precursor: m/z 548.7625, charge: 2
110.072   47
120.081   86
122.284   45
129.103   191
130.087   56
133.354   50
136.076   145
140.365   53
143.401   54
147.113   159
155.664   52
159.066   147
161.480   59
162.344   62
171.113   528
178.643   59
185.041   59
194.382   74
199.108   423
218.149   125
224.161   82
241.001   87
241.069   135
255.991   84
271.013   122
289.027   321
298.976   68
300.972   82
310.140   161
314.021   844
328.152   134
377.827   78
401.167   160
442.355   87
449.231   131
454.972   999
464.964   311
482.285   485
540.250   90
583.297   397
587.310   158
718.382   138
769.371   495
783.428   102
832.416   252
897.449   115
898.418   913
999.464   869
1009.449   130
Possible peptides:
  PTEWAMYAK [almost certain, 99%]
Formula: C51H73N11O14S
Theoretical neutral mass: 1095.5059 Da
Precursor mass error: +4.1 ppm
Intensity explained: 45%
Cleavages seen: 6 of 8
Source protein: Cysteine dioxygenase type 1 (CDO1, Q16878)
Location: 44-52
Species: Homo sapiens
Fragment annotation:
129.103: y1-H2O
130.087: y1-NH3
136.076: imm Y
147.113: y1
171.113: a2
199.108: b2
218.149: y2
310.140: b3-H2O
328.152: b3
540.250: prec-NH3²⁺
583.297: y5
769.371: y6
898.418: y7
999.464: y8

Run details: The sample originates from Homo sapiens. The technique used to fragment the peptides was HCD.